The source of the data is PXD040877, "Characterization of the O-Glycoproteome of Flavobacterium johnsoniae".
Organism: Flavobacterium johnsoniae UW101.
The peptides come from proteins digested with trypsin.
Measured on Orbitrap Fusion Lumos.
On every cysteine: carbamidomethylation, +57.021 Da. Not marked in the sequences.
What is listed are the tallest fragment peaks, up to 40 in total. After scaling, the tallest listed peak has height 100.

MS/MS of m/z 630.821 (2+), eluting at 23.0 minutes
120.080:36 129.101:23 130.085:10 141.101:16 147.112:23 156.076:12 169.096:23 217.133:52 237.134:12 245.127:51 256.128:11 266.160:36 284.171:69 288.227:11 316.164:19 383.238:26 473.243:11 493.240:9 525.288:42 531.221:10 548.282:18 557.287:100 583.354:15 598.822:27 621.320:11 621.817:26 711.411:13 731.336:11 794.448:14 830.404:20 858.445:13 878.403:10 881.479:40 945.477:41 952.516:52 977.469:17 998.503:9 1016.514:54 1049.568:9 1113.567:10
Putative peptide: FPASM(+15.99)QSIVHK 99%
Molecular formula: C56H89N15O16S; Monoisotopic mass: 1259.6332 Da; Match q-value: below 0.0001
Fragment assignments: 120.080 [Imm-F], 129.101 [y_1-H2O], 130.085 [y_1-NH3], 141.101 [int PA-CO], 147.112 [y_1], 169.096 [int PA], 217.133 [a_2], 237.134 [int VH], 245.127 [b_2], 256.128 [int PAS], 266.160 [y_2-H2O], 284.171 [y_2], 316.164 [b_3], 383.238 [y_3], 473.243 [y_8²⁺], 525.288 [y_10-CH4SO²⁺], 531.221 [int PASM(+15.99)Q], 548.282 [y_10-H2O²⁺], 557.287 [y_10²⁺], 583.354 [y_5], 598.822 [parent-CH4SO²⁺], 621.817 [parent-H2O²⁺], 711.411 [y_6], 794.448 [y_7-CH4SO], 858.445 [y_7], 878.403 [b_8], 881.479 [y_8-CH4SO], 945.477 [y_8], 952.516 [y_9-CH4SO], 977.469 [b_9], 998.503 [y_9-H2O], 1016.514 [y_9], 1049.568 [y_10-CH4SO], 1113.567 [y_10]